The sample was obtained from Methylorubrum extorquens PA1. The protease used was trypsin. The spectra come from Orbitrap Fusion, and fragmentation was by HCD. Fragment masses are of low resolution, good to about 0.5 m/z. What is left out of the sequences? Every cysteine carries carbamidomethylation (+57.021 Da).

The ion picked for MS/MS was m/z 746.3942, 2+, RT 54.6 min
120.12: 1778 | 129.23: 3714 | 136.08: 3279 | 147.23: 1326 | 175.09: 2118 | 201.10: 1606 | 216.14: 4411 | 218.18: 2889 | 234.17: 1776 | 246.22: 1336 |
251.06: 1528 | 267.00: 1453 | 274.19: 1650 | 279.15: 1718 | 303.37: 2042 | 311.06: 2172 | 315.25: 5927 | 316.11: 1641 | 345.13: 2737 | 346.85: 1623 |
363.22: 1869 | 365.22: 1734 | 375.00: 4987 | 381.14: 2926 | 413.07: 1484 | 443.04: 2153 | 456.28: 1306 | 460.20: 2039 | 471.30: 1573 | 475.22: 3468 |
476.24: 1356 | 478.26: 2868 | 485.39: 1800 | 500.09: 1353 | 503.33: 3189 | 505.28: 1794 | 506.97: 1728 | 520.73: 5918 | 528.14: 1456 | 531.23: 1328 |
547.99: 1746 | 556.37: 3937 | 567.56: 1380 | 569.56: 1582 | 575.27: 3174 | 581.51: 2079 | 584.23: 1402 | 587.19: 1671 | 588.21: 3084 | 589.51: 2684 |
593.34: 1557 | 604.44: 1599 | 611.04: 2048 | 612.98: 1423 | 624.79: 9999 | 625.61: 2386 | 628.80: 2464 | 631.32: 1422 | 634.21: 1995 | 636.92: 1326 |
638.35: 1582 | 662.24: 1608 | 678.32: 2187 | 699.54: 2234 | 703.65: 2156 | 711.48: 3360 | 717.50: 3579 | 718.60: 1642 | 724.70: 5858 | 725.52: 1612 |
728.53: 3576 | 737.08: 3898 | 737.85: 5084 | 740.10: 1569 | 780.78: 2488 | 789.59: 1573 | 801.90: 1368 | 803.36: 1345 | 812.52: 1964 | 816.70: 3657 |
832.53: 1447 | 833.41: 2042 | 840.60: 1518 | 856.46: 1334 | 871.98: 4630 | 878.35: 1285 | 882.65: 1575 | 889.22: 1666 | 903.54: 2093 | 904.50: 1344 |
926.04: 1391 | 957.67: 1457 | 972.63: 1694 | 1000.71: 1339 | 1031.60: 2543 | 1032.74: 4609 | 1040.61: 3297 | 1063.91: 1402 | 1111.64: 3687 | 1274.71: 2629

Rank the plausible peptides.
QDDRIALVEAYAK (99%)

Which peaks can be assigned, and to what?
mz,ion
129.23,y1-H2O
136.08,Imm-Y
147.23,y1
216.14,a2
218.18,y2
363.22,y3-H2O
381.14,y3
556.37,b10++
567.56,y10++
581.51,y5
624.79,y11++
699.54,b6
737.85,prec-H2O++
812.52,b7
1040.61,b9
1111.64,b10
1274.71,b11